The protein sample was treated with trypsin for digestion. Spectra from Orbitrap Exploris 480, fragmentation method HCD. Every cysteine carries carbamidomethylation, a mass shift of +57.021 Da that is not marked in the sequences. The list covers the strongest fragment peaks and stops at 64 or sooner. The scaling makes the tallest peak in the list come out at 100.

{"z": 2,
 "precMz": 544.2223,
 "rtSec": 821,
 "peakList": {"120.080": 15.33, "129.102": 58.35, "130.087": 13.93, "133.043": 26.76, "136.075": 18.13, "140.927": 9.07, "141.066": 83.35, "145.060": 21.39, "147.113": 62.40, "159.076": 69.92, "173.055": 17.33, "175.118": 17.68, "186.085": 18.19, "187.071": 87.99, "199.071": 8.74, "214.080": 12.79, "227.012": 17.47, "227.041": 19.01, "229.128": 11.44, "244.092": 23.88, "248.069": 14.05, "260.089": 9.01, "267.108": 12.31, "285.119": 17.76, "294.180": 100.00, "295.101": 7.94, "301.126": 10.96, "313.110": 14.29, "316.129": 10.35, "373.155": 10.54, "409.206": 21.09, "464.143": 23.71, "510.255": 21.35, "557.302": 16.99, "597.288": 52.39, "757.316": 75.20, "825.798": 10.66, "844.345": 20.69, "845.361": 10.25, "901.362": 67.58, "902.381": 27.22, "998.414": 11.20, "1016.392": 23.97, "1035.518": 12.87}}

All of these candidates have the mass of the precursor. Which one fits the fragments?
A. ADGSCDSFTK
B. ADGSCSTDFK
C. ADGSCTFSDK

Which one? B, ADGSCSTDFK. b and y ions matched in the spectrum: 8 for A, 11 for B and 8 for C.

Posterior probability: 99%
Interpreted peaks:
ion	m/z
y1	147.113
y2	294.180
y3	409.206
y4	510.255
y5	597.288
y6	757.316
y7	844.345
y8	901.362
y9	1016.392
b2	187.071
b3	244.092
y1-H2O	129.102
y1-NH3	130.087
b4-H2O	313.110
a2	159.076
internal GS	145.060
internal DG	173.055
internal SC	248.069
internal CSTD	464.143
imm F	120.080
imm C(cam)	133.043